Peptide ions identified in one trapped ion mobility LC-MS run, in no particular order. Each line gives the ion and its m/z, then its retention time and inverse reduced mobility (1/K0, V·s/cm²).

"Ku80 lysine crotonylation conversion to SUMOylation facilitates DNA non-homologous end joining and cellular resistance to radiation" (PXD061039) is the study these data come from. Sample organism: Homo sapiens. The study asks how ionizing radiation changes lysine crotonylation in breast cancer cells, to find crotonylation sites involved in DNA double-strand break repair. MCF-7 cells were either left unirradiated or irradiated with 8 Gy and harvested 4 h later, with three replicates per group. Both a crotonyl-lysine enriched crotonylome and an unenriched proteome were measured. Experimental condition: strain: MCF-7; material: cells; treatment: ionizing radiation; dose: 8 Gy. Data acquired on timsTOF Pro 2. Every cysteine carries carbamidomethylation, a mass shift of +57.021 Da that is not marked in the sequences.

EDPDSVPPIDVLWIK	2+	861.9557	78.6	1.087
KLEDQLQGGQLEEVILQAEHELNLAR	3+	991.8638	81.6	1.185
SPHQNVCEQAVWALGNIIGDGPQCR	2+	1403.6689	67.8	1.352
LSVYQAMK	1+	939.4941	19.9	1.152
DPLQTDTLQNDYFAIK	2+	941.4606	60.2	1.128
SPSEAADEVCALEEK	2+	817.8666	29.0	1.046
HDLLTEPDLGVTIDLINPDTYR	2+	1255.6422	79.0	1.307
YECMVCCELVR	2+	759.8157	32.8	1.024
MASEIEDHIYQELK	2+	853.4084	41.7	1.131
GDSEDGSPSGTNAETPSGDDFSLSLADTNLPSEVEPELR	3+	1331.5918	76.1	1.140
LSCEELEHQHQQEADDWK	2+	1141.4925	16.5	1.220
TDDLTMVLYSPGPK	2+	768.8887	52.1	1.034
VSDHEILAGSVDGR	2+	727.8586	16.2	1.008
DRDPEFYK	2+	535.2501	8.0	0.878
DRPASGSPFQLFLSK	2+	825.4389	56.7	1.073
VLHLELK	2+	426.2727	18.5	0.807
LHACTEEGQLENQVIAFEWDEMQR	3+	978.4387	67.8	0.997
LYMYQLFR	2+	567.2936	56.3	0.910
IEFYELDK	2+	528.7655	37.1	0.864
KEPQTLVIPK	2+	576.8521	14.2	0.939
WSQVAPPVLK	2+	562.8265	34.4	0.882
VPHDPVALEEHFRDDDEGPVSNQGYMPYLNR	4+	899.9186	50.4	0.995
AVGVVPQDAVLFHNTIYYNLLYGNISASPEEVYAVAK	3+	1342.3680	82.8	1.197
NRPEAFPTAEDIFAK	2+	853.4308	43.0	1.121
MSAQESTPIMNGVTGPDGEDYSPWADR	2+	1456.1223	57.7	1.341
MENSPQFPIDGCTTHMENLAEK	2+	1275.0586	41.9	1.305
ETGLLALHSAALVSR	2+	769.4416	40.4	1.110
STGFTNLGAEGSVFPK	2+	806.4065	46.6	1.043
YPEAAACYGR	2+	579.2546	10.2	0.886
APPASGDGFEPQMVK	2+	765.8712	27.2	1.026
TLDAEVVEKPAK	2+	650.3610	11.7	1.012
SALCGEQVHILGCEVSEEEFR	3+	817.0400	48.9	0.963
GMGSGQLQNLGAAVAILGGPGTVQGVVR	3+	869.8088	77.6	1.145
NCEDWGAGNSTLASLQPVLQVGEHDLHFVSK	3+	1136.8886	76.8	1.128
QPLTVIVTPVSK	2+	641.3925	40.0	0.960
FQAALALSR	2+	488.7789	28.2	0.836
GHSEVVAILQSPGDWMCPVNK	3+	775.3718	61.7	0.905
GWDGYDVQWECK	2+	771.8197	42.3	1.019
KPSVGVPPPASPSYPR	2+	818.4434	18.4	1.062
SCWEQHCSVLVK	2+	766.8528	16.3	1.048
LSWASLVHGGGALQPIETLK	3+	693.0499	67.4	0.892
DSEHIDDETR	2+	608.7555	1.0	0.899
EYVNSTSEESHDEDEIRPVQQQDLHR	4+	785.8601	17.4	0.966
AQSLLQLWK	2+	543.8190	53.8	0.870
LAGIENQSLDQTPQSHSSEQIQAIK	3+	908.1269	32.4	1.007
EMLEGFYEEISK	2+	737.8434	57.5	1.016